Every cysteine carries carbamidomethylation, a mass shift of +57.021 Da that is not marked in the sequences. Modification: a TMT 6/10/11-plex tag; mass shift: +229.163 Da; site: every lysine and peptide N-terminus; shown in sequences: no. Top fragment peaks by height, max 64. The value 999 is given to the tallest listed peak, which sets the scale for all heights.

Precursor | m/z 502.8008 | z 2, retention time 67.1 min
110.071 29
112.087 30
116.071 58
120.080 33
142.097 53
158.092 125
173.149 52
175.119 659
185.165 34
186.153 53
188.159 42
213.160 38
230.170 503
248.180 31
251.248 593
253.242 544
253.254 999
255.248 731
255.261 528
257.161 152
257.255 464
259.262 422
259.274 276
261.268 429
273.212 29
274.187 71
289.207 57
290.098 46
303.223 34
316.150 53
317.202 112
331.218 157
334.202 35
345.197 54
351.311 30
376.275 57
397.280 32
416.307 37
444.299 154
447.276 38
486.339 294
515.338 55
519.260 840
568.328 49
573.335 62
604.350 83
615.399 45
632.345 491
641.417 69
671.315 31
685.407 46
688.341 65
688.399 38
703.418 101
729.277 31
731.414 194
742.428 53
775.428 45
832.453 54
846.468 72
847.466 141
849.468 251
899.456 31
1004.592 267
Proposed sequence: SSDLVVR
Certainty: 98%
Other candidates: none
Molecular formula: C40[13C]4H78N11[15N]O14; Error: +0.5 ppm; Share of listed intensity explained: 36%; Cleavages seen: 5 of 6; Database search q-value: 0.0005
Explained peaks: {"immonium R-NH3": 112.087, "y(1)-NH3": 158.092, "y(1)": 175.119, "intact tag": 230.170, "y(2)-NH3": 257.161, "y(2)": 274.187, "a(1)": 289.207, "int(SDL)": 316.150, "b(1)": 317.202, "y(4)": 486.339, "b(3)": 519.260, "a(4)": 604.350, "b(4)": 632.345, "y(6)": 688.399, "a(5)": 703.418, "b(5)": 731.414, "precursor": 1004.592}

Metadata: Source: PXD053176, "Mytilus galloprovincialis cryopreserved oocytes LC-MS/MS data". Sampled organism(s): Mytilus galloprovincialis. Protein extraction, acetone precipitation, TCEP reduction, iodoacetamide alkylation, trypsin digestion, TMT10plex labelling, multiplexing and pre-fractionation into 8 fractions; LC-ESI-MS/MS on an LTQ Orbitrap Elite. The digesting enzyme was trypsin. The instrument used was LTQ Orbitrap Elite.